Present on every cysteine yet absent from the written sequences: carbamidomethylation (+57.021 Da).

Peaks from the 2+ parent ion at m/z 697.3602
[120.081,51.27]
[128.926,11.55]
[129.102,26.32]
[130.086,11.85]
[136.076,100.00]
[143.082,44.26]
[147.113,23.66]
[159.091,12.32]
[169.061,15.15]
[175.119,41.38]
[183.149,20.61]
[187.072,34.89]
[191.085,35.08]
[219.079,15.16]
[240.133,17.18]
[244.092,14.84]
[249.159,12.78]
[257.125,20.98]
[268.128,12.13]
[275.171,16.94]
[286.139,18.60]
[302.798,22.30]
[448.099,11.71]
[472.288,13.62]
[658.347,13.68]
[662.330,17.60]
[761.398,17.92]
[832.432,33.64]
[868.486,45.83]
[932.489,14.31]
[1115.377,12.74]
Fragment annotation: 147.11 (y1); 275.17 (y3); 662.33 (y6); 761.40 (y7); 832.43 (y8); 187.07 (b2); 286.14 (b3); 129.10 (y1-H2O); 130.09 (y1-NH3); 169.06 (b2-H2O); 268.13 (b3-H2O); 257.13 (internal QAG); 136.08 (imm(Y))
Putative IDs:
1. EGVYIAVMQQAGK 0.99
PTMs: none; Elemental formula: C61H100N16O19S; Monoisotopic mass: 1392.7071 Da; Bonds covered: 7 of 12; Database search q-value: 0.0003; Protein match: Alpha-2-macroglobulin (PMI1851, B4EZT9); Observed mass: 1392.706 Da; Residues the ladder does not order: E1-G2, Y4-I5, M8-Q10, A11-G12

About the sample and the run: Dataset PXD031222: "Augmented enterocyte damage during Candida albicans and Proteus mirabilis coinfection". Species in the dataset: Candida albicans and Proteus mirabilis HI4320. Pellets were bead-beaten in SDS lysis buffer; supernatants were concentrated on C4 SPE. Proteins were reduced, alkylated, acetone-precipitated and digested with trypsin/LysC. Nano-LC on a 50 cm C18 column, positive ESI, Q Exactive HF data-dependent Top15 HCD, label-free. Experimental condition: strain: HI4320; medium: KBM cell culture medium; treatment: none (unconditioned medium); time: 5 h. The digesting enzyme was trypsin. Note that the instrument was Q Exactive HF.